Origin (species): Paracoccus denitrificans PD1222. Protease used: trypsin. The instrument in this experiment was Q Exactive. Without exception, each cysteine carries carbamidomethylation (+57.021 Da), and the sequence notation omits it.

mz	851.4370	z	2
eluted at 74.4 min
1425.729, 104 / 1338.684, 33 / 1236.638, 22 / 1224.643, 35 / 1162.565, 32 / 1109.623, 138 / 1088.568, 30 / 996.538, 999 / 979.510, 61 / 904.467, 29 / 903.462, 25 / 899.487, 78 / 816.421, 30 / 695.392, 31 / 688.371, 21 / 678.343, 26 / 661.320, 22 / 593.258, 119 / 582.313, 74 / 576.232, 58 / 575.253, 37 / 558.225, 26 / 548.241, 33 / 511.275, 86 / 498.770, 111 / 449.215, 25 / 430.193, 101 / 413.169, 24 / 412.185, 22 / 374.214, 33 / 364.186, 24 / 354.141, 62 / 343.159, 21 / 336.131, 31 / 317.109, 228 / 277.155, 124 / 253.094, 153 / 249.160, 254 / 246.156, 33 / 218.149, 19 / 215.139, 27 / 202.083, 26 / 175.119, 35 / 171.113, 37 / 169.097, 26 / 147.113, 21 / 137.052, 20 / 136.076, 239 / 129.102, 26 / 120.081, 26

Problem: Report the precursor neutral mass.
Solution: Subtract 1.00728 from the m/z and multiply the result by 2: 1700.859 Da.

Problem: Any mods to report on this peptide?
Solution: Modifications to report: none.

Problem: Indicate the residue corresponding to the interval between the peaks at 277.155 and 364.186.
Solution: Observed 87.031, residue mass 87.032, matched to serine (S).

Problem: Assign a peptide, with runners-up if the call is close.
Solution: YLSNDLPGFLAHQAR, probability 99%

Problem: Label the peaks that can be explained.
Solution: [(120.081, "immonium F"), (136.076, "immonium Y"), (175.119, "y1"), (202.083, "SN internal"), (246.156, "y2"), (249.160, "a2"), (277.155, "b2"), (317.109, "SND internal"), (343.159, "NDL internal"), (364.186, "b3"), (374.214, "y3"), (430.193, "LSND internal"), (498.770, "y9(2+)"), (511.275, "y4"), (575.253, "b5-H2O"), (576.232, "b5-NH3"), (582.313, "y5"), (593.258, "b5"), (695.392, "y6"), (899.487, "y8"), (979.510, "y9-NH3"), (996.538, "y9"), (1109.623, "y10"), (1224.643, "y11"), (1338.684, "y12"), (1425.729, "y13")]

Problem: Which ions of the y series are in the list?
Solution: y1, y2, y3, y4, y5, y6, y8, y9, y10, y11, y12 and y13.